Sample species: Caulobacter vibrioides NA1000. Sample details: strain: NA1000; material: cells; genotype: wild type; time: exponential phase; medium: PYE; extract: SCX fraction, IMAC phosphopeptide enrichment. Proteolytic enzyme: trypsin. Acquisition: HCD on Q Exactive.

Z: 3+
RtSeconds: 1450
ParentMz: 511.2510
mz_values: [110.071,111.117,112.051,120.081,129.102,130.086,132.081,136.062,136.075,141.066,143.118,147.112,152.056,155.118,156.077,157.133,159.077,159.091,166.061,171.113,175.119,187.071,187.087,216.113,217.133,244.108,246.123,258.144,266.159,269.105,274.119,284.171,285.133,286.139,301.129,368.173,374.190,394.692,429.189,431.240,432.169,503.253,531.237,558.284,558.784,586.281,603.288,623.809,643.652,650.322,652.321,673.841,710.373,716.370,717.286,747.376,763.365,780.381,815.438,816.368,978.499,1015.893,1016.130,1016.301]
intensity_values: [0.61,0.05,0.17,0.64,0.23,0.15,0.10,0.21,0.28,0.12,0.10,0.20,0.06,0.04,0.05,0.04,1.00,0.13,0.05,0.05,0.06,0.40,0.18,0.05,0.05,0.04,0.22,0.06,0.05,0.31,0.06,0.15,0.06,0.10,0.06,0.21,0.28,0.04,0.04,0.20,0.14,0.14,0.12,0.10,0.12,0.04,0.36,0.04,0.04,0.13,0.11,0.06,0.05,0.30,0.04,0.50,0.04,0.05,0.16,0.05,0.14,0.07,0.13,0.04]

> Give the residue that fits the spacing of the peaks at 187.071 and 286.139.
The gap equals 99.068 and corresponds to valine (V), which has a residue mass of 99.068.

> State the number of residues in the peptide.
Number of residues: 13.

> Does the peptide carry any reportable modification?
Nope.

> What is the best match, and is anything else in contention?
DAVMHYVLGDFHK
Confidence: almost certain

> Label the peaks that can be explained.
159.08 a2, 120.08 imm(F), 110.07 imm(H), 187.07 b2, 603.29 y5, 269.11 MH internal, 716.37 y6, 136.08 imm(Y), 129.10 y1-18, 368.17 VMH internal, 147.11 y1, 431.24 y3, 815.44 y7, 284.17 y2, 130.09 y1-17, 432.17 MHY internal, 978.50 y8, 558.78 y9(2+)+i, 531.24 VMHY internal, 558.28 y9(2+), 286.14 b3, 143.12 AV-28 internal, 301.13 HY internal, 285.13 FH internal, 258.14 a3, 171.11 AV internal, 266.16 y2-18, 816.37 b7, 623.81 y10(2+)

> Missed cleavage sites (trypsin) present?
No.